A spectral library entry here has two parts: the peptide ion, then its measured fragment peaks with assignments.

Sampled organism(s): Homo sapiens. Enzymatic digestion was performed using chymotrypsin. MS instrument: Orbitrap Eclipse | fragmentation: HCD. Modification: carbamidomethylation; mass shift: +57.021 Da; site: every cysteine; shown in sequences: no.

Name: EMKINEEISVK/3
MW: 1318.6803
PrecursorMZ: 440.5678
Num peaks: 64
120.08 10
129.10 100 y1-H2O
130.09 20 y1-NH3
132.10 5
133.04 6
133.06 5
136.08 27
147.11 40 y1
159.09 13
159.11 17
165.05 11
167.08 29
173.13 5
181.56 11
181.58 5
182.08 20
185.09 5
185.16 5
188.07 34
195.08 7
195.11 5
197.13 8
197.16 11
201.12 11
205.10 12
209.09 6
215.14 9 y4-NH3^2+
228.17 4 y2-H2O
230.10 6
242.19 7
246.18 21 y2
251.10 5
258.09 16
269.11 5
312.16 7
333.21 52 y3
337.26 8
345.12 4
355.27 12
371.18 9 b3-H2O
388.20 5
412.30 7
444.72 7
446.30 35 y4
456.27 7
466.25 14 y8^2+
484.26 30 b4-H2O
521.35 6
526.20 11
530.81 4
557.33 7 y5-H2O
565.31 10
566.31 12
575.34 16 y5
581.27 8
598.30 18 b5-H2O
600.29 5
664.38 6
665.38 9
668.36 6
704.38 7 y6
710.32 7
727.34 8 b6-H2O
768.37 5
Probability correct: 0.99

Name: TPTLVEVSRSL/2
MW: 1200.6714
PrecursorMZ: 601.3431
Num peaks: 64
120.08 13
129.10 24
132.10 6 y1
133.04 6
136.08 12
143.12 6
155.08 9
166.09 9
169.10 14 VS-H2O internal
169.13 8
171.11 28 a2
173.13 6
181.10 6 b2-H2O
181.56 5
181.58 5
182.08 5
185.16 9 LV-CO internal
187.11 10 VS internal
187.14 17 TL-CO internal
197.13 10 TL-H2O internal
199.11 28 b2
201.12 10 y2-H2O
213.16 8 LV internal
215.14 17 TL internal
226.12 23
228.13 5
229.15 6
240.13 12
242.15 6
245.19 5
258.14 7
260.11 6
263.14 29
282.14 15 b3-H2O
284.20 5
294.18 8 PTL-H2O internal
300.16 14 b3
311.21 13
312.19 10 PTL internal
334.18 41
339.20 29
357.21 15
371.23 5
385.24 7 a4
395.23 11 y7^2+
411.25 5
413.24 14 b4
452.29 9
462.27 12 y4
470.29 6
472.23 7
493.29 5 y9-H2O^2+
512.31 6 b5
550.82 18 y10^2+
561.34 27 y5
592.34 7 precursor-H2O^2+
672.37 5 y6-H2O
690.38 76 y6
723.47 6
789.45 100 y7
902.53 50 y8
912.52 8
940.52 14
1003.58 59 y9
Probability correct: 0.99